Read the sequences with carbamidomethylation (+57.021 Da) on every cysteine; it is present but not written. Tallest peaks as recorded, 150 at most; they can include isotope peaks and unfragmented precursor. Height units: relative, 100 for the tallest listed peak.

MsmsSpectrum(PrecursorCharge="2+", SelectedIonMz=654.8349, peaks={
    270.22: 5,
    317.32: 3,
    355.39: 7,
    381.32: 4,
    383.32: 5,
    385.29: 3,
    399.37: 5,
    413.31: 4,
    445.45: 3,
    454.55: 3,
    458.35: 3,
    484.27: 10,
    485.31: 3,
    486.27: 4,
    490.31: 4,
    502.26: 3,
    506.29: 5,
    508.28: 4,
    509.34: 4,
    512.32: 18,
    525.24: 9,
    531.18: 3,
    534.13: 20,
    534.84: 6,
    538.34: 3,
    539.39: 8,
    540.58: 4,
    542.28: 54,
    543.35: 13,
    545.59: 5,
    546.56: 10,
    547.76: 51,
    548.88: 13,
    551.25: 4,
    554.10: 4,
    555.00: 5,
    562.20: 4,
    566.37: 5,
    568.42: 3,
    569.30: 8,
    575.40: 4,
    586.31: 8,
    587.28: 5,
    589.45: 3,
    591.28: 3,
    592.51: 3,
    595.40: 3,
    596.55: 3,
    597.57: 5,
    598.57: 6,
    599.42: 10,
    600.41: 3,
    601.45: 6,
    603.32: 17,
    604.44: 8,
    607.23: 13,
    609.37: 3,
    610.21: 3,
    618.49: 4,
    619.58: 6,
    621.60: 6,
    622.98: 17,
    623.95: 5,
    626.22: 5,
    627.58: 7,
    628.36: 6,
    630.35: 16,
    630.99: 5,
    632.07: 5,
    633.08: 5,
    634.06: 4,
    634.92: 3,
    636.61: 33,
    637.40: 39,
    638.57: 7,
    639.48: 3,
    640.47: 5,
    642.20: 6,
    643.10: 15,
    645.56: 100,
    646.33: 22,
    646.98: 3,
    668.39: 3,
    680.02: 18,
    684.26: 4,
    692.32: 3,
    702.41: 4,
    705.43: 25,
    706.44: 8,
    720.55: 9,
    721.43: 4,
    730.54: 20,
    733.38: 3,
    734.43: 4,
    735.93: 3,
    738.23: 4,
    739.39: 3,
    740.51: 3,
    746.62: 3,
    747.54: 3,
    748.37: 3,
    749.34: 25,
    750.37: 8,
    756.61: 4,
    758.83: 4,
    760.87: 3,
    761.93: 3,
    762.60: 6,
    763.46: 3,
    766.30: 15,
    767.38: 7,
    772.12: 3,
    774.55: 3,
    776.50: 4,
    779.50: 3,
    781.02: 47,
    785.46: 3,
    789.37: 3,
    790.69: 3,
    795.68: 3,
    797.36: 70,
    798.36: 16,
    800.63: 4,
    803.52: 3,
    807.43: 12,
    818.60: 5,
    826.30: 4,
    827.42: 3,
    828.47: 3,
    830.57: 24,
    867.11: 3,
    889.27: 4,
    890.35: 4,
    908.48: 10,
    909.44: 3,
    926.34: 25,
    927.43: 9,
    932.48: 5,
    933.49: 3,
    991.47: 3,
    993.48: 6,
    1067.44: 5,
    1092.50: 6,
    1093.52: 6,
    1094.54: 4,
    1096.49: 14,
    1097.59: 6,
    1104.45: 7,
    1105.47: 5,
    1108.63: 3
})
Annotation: 270.22 b3; 383.32 b4; 512.32 b5; 569.30 y4-17; 586.31 y4; 609.37 b6; 645.56 parent-18^2; 705.43 b7-18; 706.44 b7-18+i; 797.36 y6; 798.36 y6+i; 807.43 b8-17; 908.48 y7-18; 926.34 y7; 927.43 y7+i; 1096.49 y9; 1097.59 y9+i
Matches: {"IVGLEPNTM(ox)YR": "98%"}
Modified residues: oxidation on M9
Monoisotopic mass: 1307.6544 Da
Intensity explained: 26%
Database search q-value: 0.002
Observed mass: 1307.655 Da

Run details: The sample is from Magallana gigas. Digestion protease: trypsin. The fragment scans are low resolution (about ±0.5 m/z).